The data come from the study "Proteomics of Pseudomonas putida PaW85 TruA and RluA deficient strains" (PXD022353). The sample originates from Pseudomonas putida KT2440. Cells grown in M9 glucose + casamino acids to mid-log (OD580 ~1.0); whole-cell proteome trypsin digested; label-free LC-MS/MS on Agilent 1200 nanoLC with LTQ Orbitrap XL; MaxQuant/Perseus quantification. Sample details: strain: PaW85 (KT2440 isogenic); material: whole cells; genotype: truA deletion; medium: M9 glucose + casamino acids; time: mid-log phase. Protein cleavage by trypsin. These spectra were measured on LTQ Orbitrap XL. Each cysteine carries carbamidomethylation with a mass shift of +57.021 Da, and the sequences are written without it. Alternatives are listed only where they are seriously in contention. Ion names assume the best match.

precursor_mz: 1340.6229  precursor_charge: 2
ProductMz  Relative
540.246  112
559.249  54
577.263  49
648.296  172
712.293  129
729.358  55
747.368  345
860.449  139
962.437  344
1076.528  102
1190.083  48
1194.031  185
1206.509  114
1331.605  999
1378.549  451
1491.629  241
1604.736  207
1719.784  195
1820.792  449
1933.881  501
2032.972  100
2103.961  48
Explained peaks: 540.246 = y4; 712.293 = y6 +GD; 962.437 = y8 +HL; 1206.509 = y10 +ED; 1378.549 = y12 +GD; 1491.629 = y13 +L; 1604.736 = y14 +I; 1719.784 = y15 +D; 1820.792 = y16 +T; 1933.881 = y17 +L; 2032.972 = y18 +V; 2103.961 = y19 +A; 1190.083 = y21(2+) +KF; 577.263 = b5; 648.296 = b6 +A; 747.368 = b7 +V; 860.449 = b8 +L; 1076.528 = b10 +TD; 1194.031 = b22(2+); 559.249 = b5-18; 729.358 = b7-18; 1331.605 = parent-18(2+)
First choice: EGDKFAVLTDILGDEDHLGDMDFK (confidence 0.99)
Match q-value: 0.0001